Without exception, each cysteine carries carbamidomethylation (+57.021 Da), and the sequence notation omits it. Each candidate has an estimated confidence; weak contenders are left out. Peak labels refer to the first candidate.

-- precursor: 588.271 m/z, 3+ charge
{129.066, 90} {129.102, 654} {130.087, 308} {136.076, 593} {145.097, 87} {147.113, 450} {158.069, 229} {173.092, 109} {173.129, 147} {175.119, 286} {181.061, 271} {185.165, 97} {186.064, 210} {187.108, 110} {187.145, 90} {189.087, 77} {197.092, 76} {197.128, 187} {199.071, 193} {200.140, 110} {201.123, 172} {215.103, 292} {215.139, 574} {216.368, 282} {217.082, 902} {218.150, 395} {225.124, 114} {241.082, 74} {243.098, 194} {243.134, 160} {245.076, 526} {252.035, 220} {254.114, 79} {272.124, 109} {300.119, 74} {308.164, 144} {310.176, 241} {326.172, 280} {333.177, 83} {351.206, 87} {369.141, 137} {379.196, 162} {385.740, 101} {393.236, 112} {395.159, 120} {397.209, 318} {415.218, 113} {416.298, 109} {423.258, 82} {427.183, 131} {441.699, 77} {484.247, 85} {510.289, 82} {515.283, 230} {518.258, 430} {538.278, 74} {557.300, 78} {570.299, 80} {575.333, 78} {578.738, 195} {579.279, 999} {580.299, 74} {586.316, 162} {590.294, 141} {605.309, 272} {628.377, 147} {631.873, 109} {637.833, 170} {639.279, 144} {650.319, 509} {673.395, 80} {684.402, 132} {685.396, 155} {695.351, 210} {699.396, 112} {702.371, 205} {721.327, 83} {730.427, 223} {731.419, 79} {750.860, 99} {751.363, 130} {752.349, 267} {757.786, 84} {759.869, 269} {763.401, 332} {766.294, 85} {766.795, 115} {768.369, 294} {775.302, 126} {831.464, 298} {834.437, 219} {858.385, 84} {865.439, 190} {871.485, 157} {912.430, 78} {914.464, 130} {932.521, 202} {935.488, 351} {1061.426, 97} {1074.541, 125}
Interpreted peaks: 129.102 y1-H2O, 130.087 y1-NH3, 147.113 y1, 200.140 y2-H2O, 201.123 y2-NH3, 217.082 a2, 218.150 y2, 245.076 b2, 333.177 y3, 518.258 y5, 637.833 y12²⁺, 695.351 y13²⁺, 702.371 y7, 750.860 y14-H2O²⁺, 751.363 y14-H2O²⁺ 13C, 759.869 y14²⁺, 1061.426 b9, 1074.541 y10
Candidate sequences:
* DEEDTVDKELAGQDAK [99%]
Share of listed intensity explained: 27%; Protein match: Annexin A13 (Anxa13, Q99JG3); Protein's organism: Mus musculus

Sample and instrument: Species sampled: Mus musculus. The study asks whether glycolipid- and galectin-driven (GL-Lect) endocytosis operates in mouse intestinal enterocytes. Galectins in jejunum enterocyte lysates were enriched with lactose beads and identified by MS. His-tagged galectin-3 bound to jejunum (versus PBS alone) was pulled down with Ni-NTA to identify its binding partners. Sample details: strain: C57BL/6; material: jejunum enterocytes. The protease used was trypsin. Fragmentation: HCD.